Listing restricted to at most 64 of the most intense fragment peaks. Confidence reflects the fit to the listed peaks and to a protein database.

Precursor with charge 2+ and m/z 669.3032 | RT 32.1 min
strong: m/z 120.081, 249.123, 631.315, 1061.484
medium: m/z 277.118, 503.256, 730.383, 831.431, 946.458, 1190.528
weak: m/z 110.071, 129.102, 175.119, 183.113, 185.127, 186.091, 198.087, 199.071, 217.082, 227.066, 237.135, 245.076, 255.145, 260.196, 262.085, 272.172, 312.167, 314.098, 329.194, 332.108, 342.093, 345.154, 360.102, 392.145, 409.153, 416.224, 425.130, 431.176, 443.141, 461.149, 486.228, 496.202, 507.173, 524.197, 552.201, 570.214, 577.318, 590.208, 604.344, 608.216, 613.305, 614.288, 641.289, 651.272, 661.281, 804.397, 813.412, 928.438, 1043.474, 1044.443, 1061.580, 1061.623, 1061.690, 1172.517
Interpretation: FEDDTVQSSGPR [confident, 99%]
Mods: none
Chemical formula: C55H84N16O23
Theoretical neutral mass: 1336.5895 Da
Precursor error: +1.7 ppm
Bond coverage: 11 of 11
Protein match: Leucine-rich repeat flightless-interacting protein 1 (LRRFIP1, Q32MZ4)
Observed mass: 1336.592 Da
Peak annotations: 120.081 (imm. F), 175.119 (y1), 199.071 (int DT-H2O), 217.082 (int DT), 227.066 (int ED-H2O), 245.076 (int ED), 249.123 (a2), 255.145 (y2-NH3), 272.172 (y2), 277.118 (b2), 312.167 (y3-NH3), 314.098 (int DDT-H2O), 329.194 (y3), 332.108 (int DDT), 342.093 (int EDD-H2O), 360.102 (int EDD), 392.145 (b3), 416.224 (y4), 431.176 (int DDTV), 461.149 (int EDDT), 486.228 (y5-NH3), 503.256 (y5), 507.173 (b4), 590.208 (b5-H2O), 608.216 (b5), 613.305 (y6-H2O), 614.288 (y6-NH3), 631.315 (y6), 730.383 (y7), 831.431 (y8), 928.438 (y9-H2O), 946.458 (y9), 1043.474 (y10-H2O), 1061.484 (y10), 1172.517 (y11-H2O), 1190.528 (y11)

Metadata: The analysed material came from Homo sapiens. Recorded for this sample: clinical group: histologically normal; time: adult; material: B cells; extract: SDS-PAGE gel protein fractionation; method: gel fractionation, LTQ Orbitrap Elite; fraction: 04. The experiment used HCD for fragmentation.